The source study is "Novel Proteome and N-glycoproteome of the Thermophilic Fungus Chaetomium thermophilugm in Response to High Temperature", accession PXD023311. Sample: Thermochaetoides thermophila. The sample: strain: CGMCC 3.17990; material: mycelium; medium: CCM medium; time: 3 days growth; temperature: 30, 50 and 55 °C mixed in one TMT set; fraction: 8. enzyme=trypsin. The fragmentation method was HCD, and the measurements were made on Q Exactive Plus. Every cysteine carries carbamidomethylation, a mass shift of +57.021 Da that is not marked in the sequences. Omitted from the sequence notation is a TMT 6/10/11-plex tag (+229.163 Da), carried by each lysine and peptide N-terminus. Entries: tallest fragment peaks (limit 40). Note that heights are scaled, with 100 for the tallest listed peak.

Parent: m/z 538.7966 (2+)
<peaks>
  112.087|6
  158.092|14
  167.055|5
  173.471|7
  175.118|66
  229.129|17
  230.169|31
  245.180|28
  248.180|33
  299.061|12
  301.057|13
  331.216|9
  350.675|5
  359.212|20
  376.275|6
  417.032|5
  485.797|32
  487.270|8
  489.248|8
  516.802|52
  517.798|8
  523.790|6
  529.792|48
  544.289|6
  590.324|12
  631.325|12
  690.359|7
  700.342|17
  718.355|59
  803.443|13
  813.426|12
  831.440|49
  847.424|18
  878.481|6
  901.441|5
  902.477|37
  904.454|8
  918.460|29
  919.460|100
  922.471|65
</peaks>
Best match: EQGSSLAR (prob. 99%)
Elemental formula: C41[13C]4H78N13[15N]O16
Theoretical neutral mass: 1075.5825 Da
Precursor mass error: -3.6 ppm
From protein: Carbamoyl phosphate synthase arginine-specific small chain (CTHT_0034460, G0S6C8)
Position in protein: 184-191
Observed mass: 1075.579 Da
Residues whose order the peaks leave open: none
Fragment annotation:
175.118 → y1
590.324 → y6
359.212 → b1
487.270 → b2
544.289 → b3
631.325 → b4
718.355 → b5
831.440 → b6
902.477 → b7
158.092 → y1-NH3
229.129 → y2-NH3
700.342 → b5-H2O
813.426 → b6-H2O
331.216 → a1
690.359 → a5
803.443 → a6
529.792 → p-H2O(2+)
112.087 → Imm-R-NH3
230.169 → whole tag